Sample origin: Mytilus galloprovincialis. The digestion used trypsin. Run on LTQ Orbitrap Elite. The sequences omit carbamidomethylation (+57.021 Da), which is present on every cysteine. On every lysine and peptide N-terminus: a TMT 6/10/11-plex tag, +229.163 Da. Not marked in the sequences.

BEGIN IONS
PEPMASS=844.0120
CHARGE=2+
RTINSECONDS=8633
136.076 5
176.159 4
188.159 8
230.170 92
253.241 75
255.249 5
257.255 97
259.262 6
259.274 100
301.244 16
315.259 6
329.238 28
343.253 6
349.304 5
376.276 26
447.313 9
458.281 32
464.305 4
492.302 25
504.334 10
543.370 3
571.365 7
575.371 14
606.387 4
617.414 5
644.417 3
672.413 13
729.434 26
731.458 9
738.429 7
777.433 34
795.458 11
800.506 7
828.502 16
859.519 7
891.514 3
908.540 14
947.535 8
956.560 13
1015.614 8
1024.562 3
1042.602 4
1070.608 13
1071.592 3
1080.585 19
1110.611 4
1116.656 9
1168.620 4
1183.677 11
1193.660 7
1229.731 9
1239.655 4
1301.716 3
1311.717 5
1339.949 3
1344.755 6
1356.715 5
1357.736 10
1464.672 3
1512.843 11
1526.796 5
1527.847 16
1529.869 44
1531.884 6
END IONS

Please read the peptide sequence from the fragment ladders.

For the precursor at m/z 844.0120 in charge state 2+, the neutral mass is 1686.009 Da.

Starting from water plus a proton (19.018), the y series reads from the C-terminus:
y1 376.276: +357.258 = K(+229.16)
y2 504.334: +128.058 = Q
y3 617.414: +113.080 = L/I
y4 731.458: +114.044 = N
y5 859.519: +128.061 = Q
y 1015.614: +156.095 = a gap that may be R, or G + V (this step gives no order)
y 1116.656: +101.042 = T
y 1229.731: +113.075 = L/I
y 1344.755: +115.024 = D
What is left from the last y ion to MH+: 342.26 = L/I with the terminal +229.16

b series, read from the N-terminus, beginning at a proton (1.007):
b1 343.253: +342.246 = L/I with the terminal +229.16
b2 458.281: +115.028 = D
b3 571.365: +113.084 = L/I
b4 672.413: +101.048 = T
b5 729.434: +57.021 = G
b6 828.502: +99.068 = V
b7 956.560: +128.058 = Q
b8 1070.608: +114.048 = N
b9 1183.677: +113.069 = L/I
Spacing between the final b ion and MH+ minus water: 485.33 = a gap that may be K(+229.16) + Q (this step gives no order)

The peptide that matches is LDLTGVQNLQK, with a calculated mass of 1686.008 Da. Telling L from I takes more than these masses.

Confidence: 0.99
Matched peaks: cleaved tag 230.170 | b2 458.281 | y1 376.276 | b5 729.434 | b6 828.502 | b7 956.560 | b4 672.413 | b8 1070.608 | b9 1183.677 | y2 504.334 | y4 731.458 | y9 1229.731 | y8 1116.656 | y7 1015.614 | a6 800.506 | b3 571.365 | y5 859.519 | y10 1344.755 | b1 343.253 | a1 315.259 | y3 617.414 | a8 1042.602 | a4 644.417 | a3 543.370
Probably co-isolated: VYIGDLGYGAAK (2+, m/z 842.99): y2 447.313 | b2 492.302 | y4 575.371 | y5 738.429 | b5 777.433 | y6 795.458 | y7 908.540 | b7 947.535 | y9 1080.585